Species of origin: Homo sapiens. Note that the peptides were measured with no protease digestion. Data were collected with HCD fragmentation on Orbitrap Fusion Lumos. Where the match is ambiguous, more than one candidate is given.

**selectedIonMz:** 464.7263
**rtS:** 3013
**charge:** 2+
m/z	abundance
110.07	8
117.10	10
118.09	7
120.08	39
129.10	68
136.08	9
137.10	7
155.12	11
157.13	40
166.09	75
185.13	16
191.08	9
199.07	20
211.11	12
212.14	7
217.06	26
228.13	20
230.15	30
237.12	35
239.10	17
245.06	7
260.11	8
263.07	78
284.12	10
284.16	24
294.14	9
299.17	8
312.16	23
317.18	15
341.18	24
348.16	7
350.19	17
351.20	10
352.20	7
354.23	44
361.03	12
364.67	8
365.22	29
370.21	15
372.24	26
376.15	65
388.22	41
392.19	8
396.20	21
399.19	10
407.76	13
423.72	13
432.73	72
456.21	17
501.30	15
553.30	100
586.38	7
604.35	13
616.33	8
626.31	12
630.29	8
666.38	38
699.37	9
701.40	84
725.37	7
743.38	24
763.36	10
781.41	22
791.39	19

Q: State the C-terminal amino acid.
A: Phenylalanine (F).

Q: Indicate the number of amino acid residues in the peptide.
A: 8 residues long.

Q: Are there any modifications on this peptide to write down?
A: Yes, as follows: oxidation on M1.

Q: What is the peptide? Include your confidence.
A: M[+15.9949]DLSTKAF
Confidence: 0.99
Not ruled out: none

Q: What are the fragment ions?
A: F immonium = 120.08, y1 = 166.09, b2-64 = 199.07, y2 = 237.12, b2-18 = 245.06, b2 = 263.07, internal STK-18 = 299.17, b3-64 = 312.16, internal STK = 317.18, a3 = 348.16, y3 = 365.22, b3 = 376.15, internal STKA = 388.22, b4-64 = 399.19, parent-64^2+ = 432.73, parent-17^2+ = 456.21, y5 = 553.30, y6 = 666.38, b7-64 = 699.37, b7 = 763.36, y7 = 781.41

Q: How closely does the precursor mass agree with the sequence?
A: We calculate m/z 464.7259, so the error is +0.9 ppm.

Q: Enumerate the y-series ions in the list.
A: y1, y2, y3, y5, y6 and y7.